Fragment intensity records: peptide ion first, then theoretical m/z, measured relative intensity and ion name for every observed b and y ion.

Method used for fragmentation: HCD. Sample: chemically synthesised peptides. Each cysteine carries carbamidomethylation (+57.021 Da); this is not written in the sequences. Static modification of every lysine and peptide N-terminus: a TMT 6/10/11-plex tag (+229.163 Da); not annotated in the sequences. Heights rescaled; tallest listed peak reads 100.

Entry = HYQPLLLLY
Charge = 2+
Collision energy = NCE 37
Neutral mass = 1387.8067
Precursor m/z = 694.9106
    182.081 5 "y1"
    295.165 7 "y2"
    367.229 11 "b1"
    378.206 62 "b4++"
    434.748 69 "b5++"
    491.290 10 "b6++"
    530.292 16 "b2"
    658.351 100 "b3"
    755.404 3 "b4"
    868.488 25 "b5"
    981.572 22 "b6"
    1094.656 7 "b7"

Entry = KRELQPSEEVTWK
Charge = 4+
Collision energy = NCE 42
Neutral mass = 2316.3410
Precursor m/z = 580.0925
    281.681 2 "y2++"
    291.529 2 "b3+++"
    329.223 2 "b4+++"
    371.910 16 "b5+++"
    376.276 100 "y1"
    404.261 8 "b6+++"
    433.271 14 "b7+++"
    436.790 6 "b3++"
    476.285 17 "b8+++"
    493.332 8 "b4++"
    519.300 11 "b9+++"
    557.361 34 "b5++"
    562.355 63 "y2"
    587.428 2 "b1"
    605.887 3 "b6++"
    649.403 14 "b7++"
    663.403 41 "y3"
    713.925 43 "b8++"
    762.471 5 "y4"
    778.446 39 "b9++"
    827.980 2 "b10++"
    891.514 2 "y5"
    1113.714 3 "b5"

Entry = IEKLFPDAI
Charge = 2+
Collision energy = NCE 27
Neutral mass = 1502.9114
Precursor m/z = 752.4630
    343.254 3 "b1"
    415.219 11 "y4"
    471.823 6 "b4++"
    472.297 3 "b2"
    545.357 46 "b5++"
    562.287 3 "y5"
    593.884 2 "b6++"
    651.397 100 "b7++"
    686.916 23 "b8++"
    829.555 1 "b3"
    942.639 3 "b4"
    1032.629 2 "y7"
    1089.707 8 "b5"
    1161.672 2 "y8"

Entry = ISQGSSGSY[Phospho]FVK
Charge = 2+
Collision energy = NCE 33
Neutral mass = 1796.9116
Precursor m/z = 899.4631
    343.254 70 "b1"
    376.276 100 "y1"
    430.286 30 "b2"
    475.344 20 "y2"
    548.768 1 "y7++"
    558.345 30 "b3"
    615.366 16 "b4"
    620.794 1 "y9++"
    622.413 17 "y3"
    702.398 15 "b5"
    728.340 2 "y11++"
    789.430 15 "b6"
    846.452 9 "b7"
    865.442 6 "y4"
    933.484 6 "b8"
    952.474 7 "y5"
    1009.496 14 "y6"
    1096.528 14 "y7"
    1176.514 5 "b9"
    1183.560 6 "y8"
    1240.581 13 "y9"
    1323.582 8 "b10"
    1422.650 13 "b11"
    1455.672 20 "y11"

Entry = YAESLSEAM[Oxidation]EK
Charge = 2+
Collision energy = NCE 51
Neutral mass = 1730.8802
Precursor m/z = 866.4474
    376.276 28 "y1"
    393.234 100 "b1"
    464.271 55 "b2"
    505.318 16 "y2"
    593.313 81 "b3"
    652.354 26 "y3"
    680.345 66 "b4"
    793.429 15 "b5"
    880.461 12 "b6"
    1009.504 7 "b7"

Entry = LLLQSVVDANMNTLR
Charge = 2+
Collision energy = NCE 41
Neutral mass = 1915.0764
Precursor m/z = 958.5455
    175.119 34 "y1"
    288.203 8 "y2"
    343.254 100 "b1"
    389.251 6 "y3"
    456.338 72 "b2"
    503.294 5 "y4"
    569.422 30 "b3"
    634.334 5 "y5"
    697.481 23 "b4"
    748.377 5 "y6"
    784.513 21 "b5"
    819.414 67 "y7"
    883.581 10 "b6"
    934.441 6 "y8"
    982.650 4 "b7"
    1033.510 7 "y9"
    1097.677 8 "b8"
    1132.578 5 "y10"
    1168.714 2 "b9"
    1219.610 10 "y11"
    1282.757 2 "b10"
    1347.669 6 "y12"
    1460.753 7 "y13"
    1573.837 5 "y14"

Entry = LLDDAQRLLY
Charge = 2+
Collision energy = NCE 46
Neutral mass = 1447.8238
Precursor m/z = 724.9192
    182.081 4 "y1"
    295.165 3 "y2"
    343.254 30 "b1"
    456.338 14 "b2"
    521.298 7 "b7++"
    564.350 9 "y4"
    571.365 36 "b3"
    686.392 100 "b4"
    692.409 2 "y5"
    757.429 29 "b5"
    763.446 37 "y6"
    878.473 22 "y7"
    885.488 15 "b6"
    993.500 4 "y8"
    1106.584 5 "y9"

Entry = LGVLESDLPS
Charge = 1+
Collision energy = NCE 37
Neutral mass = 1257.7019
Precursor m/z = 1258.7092
    203.103 4 "y2"
    343.254 22 "b1"
    400.276 45 "b2"
    499.344 59 "b3"
    612.428 30 "b4"
    741.471 27 "b5"
    828.503 10 "b6"
    943.530 100 "b7"
    1056.614 5 "b8"

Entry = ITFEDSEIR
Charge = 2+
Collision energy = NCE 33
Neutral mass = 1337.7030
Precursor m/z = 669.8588
    175.119 38 "y1"
    288.203 100 "y2"
    343.254 36 "b1"
    417.246 2 "y3"
    444.302 13 "b2"
    504.278 79 "y4"
    591.370 7 "b3"
    619.305 12 "y5"
    720.413 13 "b4"
    748.347 4 "y6"
    835.440 59 "b5"
    895.416 7 "y7"
    922.472 11 "b6"
    996.463 30 "y8"
    1051.515 48 "b7"
    1164.599 8 "b8"